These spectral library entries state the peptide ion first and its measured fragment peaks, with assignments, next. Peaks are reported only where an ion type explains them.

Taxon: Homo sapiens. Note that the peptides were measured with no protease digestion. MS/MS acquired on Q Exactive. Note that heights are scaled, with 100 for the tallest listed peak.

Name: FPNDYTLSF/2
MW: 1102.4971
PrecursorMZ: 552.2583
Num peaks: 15
136.076 42 immonium Y
166.086 100 y1
235.107 10 y2-H2O
253.118 63 y2
327.130 43 PND internal
331.175 7 a3
474.198 18 b4
490.190 13 PNDY internal
591.242 11 PNDYT internal
609.267 11 a5
637.263 10 b5
704.328 7 PNDYTL internal
720.292 35 b6-H2O
833.379 5 b7-H2O
851.397 6 b7
Probability: 99%

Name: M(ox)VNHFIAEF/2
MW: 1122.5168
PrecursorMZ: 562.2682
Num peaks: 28
166.086 90 y1
173.092 9 AE-CO internal
201.087 26 AE internal
219.116 8 a2
247.111 4 b2
252.109 4 NH internal
277.118 61 y2-H2O
361.155 4 b3
399.180 8 NHF internal
434.215 5 b4-CH4SO
470.215 8 a4
498.212 30 b4
512.261 4 NHFI internal
581.283 21 b5-CH4SO
617.286 42 a5
628.253 6 b5-NH3
645.282 100 b5
694.366 15 b6-CH4SO
730.370 56 a6
741.338 4 b6-NH3
758.364 92 b6
765.401 33 b7-CH4SO
801.404 11 a7
812.368 4 b7-NH3
829.402 93 b7
894.445 18 b8-CH4SO
930.451 6 a8
958.443 44 b8
Probability: 99%